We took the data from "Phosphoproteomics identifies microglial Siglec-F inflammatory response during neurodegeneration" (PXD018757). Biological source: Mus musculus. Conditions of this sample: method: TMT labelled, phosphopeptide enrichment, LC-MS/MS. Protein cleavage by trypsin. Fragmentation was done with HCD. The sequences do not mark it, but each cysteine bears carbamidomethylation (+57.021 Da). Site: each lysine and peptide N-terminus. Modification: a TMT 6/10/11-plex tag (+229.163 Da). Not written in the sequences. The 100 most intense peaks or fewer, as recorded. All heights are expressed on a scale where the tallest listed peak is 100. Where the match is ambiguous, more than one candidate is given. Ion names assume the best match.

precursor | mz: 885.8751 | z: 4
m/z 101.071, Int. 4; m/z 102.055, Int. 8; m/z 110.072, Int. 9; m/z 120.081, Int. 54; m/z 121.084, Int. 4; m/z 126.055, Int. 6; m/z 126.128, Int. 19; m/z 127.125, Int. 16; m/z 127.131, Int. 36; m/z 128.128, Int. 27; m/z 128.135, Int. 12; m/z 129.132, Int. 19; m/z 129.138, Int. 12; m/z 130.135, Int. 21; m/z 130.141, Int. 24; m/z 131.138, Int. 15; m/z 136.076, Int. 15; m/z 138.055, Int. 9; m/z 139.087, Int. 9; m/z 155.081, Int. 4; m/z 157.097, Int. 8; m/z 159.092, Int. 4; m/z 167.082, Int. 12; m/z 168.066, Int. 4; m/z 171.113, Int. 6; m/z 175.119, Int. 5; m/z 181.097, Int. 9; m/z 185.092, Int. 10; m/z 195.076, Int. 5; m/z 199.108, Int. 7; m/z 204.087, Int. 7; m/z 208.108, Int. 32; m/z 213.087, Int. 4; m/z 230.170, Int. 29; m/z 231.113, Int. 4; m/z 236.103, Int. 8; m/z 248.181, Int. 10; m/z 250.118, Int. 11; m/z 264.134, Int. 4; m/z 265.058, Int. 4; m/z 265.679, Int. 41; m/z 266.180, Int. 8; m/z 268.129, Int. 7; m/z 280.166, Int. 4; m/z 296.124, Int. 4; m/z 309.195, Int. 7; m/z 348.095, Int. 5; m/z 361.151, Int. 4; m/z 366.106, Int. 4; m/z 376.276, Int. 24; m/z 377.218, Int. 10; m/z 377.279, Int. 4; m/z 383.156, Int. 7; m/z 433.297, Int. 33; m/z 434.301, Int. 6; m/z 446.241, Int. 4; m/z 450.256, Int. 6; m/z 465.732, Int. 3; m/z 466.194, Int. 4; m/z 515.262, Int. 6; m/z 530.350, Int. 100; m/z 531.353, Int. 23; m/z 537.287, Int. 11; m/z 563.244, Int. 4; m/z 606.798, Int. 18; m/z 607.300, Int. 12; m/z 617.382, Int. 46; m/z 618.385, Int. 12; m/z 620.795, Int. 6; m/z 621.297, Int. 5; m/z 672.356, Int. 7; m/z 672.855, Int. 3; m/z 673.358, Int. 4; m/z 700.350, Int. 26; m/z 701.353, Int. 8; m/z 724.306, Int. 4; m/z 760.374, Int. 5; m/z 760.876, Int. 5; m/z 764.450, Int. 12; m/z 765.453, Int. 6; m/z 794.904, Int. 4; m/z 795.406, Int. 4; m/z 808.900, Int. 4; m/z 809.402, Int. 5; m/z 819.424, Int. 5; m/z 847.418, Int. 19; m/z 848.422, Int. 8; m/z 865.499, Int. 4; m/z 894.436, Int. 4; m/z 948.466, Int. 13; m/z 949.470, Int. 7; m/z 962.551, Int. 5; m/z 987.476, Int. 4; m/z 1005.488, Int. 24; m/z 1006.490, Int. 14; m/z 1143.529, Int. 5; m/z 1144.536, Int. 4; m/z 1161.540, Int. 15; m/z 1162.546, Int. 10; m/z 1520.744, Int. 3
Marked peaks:
376.28 y1
433.30 y2
530.35 y3
265.68 y3 2+
617.38 y4
309.20 y4 2+
764.45 y5
865.50 y6
962.55 y7
450.26 b2
537.29 b3
700.35 b4
847.42 b5
948.47 b6
1005.49 b7
620.80 y9-H2O 2+
987.48 b7-H2O
1161.54 b9-H3PO4
672.36 a4
819.42 a5
155.08 internal PG
157.10 internal PS-CO
167.08 internal PS-H2O
171.11 internal PT-CO
181.10 internal PT-H2O
185.09 internal PS
199.11 internal PT
265.06 internal S(+79.97)P
348.10 internal PST(+79.97)-H2O
366.11 internal PST(+79.97)
102.06 immonium E
120.08 immonium F
136.08 immonium Y
230.17 tag ion
126.13 tag reporter
127.13 tag reporter
127.13 tag reporter
128.13 tag reporter
128.14 tag reporter
129.13 tag reporter
129.14 tag reporter
130.14 tag reporter
130.14 tag reporter
131.14 tag reporter
121.08 immonium F isotope
266.18 y3 2+ isotope
377.28 y1 isotope
434.30 y2 isotope
531.35 y3 isotope
618.39 y4 isotope
621.30 y9-H2O 2+ isotope
673.36 a4 isotope
701.35 b4 isotope
765.45 y5 isotope
848.42 b5 isotope
949.47 b6 isotope
1006.49 b7 isotope
1162.55 b9-H3PO4 isotope
Leading candidate: GYSYFTGSS(+79.97)PPLS(+79.97)PST(+79.97)PSES(+79.97)PTFSPGK [tentative] / GYSYFTGSS(+79.97)PPLS(+79.97)PS(+79.97)TPSES(+79.97)PTFSPGK [doubtful] / GYSYFTGSS(+79.97)PPLSPS(+79.97)T(+79.97)PSES(+79.97)PTFSPGK [doubtful] / GYSYFTGSS(+79.97)PPLS(+79.97)PS(+79.97)T(+79.97)PSESPTFSPGK [doubtful]
The fragments leave the site open.
Protein: Protein bassoon (Bsn, O88737); Position in protein: 1474-1500; Neutral mass: 3539.471 Da